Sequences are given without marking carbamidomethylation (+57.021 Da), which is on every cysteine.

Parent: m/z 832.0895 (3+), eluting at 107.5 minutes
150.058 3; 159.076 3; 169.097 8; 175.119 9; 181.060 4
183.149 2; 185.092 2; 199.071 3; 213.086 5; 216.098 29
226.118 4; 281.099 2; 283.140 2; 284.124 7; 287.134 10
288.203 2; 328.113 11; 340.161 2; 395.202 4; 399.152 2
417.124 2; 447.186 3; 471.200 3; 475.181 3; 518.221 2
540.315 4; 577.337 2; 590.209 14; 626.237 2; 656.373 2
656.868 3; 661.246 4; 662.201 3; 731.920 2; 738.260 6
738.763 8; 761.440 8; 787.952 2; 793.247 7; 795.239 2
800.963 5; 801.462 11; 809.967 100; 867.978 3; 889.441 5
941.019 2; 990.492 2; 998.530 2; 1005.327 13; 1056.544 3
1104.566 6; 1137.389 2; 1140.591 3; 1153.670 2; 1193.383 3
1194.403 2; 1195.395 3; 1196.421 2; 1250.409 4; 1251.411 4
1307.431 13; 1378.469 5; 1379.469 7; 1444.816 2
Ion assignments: 175.119 y1, 1153.670 y10, 577.337 y10^2, 656.373 y12^2, 761.440 y14^2, 809.967 y15^2, 941.019 y17^2, 998.530 y18^2, 1104.566 y20^2, 216.098 b2, 287.134 b3, 800.963 y15-18^2, 199.071 b2-17, 159.076 int(GT), 169.097 int(AP), 185.092 int(PD-28), 213.086 int(PD), 284.124 int(APD), 328.113 int(PDD), 399.152 int(APDD), 475.181 int(PDDF), 590.209 int(PDDFD)
Top candidate: SQAPDDFDPPIGTPIELEAGIRR (90%)
Modified residues: none
Elemental formula: C109H172N30O37
Mass error: -1.3 ppm
Intensity explained: 59%
Bond coverage: 9 of 22
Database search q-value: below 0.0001
From protein: Metallo-beta-lactamase family protein (SPO2174, Q5LRF5)
Protein positions: 2-24
Organism: Ruegeria pomeroyi
Neutral mass: 2493.247 Da

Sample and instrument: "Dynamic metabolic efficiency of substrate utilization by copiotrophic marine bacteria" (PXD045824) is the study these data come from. The study covers Alteromonas macleodii and Ruegeria pomeroyi DSS-3. Experimental condition: strain: DSS-3; material: cells; medium: acetate. The peptides result from digestion with trypsin. Data were collected on Orbitrap Fusion.